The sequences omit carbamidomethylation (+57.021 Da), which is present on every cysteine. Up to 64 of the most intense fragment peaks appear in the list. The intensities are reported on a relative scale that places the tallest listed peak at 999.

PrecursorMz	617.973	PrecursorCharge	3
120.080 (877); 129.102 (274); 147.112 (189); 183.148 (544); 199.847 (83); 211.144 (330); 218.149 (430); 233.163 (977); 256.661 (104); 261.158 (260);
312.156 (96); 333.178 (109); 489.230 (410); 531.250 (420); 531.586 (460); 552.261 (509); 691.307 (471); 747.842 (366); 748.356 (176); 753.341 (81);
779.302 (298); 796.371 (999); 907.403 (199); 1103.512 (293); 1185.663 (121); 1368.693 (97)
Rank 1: LFPLYDPVKSDEDDAK
Chance of being right: 99%
Calculated mass: 1850.8938 Da | Bonds covered: 9 of 15 | Species: Caenorhabditis elegans | Neutral mass: 1850.897 Da | Order not fixed by the main ion series: L1-F2, Y5-D6, P7-V8, S10-D13
Interpreted peaks:
* 147.11 = y1
* 218.15 = y2
* 333.18 = y3
* 779.30 = y7
* 907.40 = y8
* 1103.51 = y10
* 552.26 = y10(2+)
* 691.31 = y12(2+)
* 747.84 = y13(2+)
* 796.37 = y14(2+)
* 531.25 = y14(3+)
* 261.16 = b2
* 129.10 = y1-H2O
* 233.16 = a2
* 183.15 = int(PL-CO)
* 211.14 = int(PL)
* 312.16 = int(DPV)
* 489.23 = int(PLYD)
* 120.08 = imm. F
* 531.59 = y14(3+) isotope

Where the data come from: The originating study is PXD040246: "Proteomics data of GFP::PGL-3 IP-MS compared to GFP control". Taxon: Caenorhabditis elegans. Digestion protease: trypsin. Fragmentation by HCD; spectra measured on Orbitrap Exploris 480.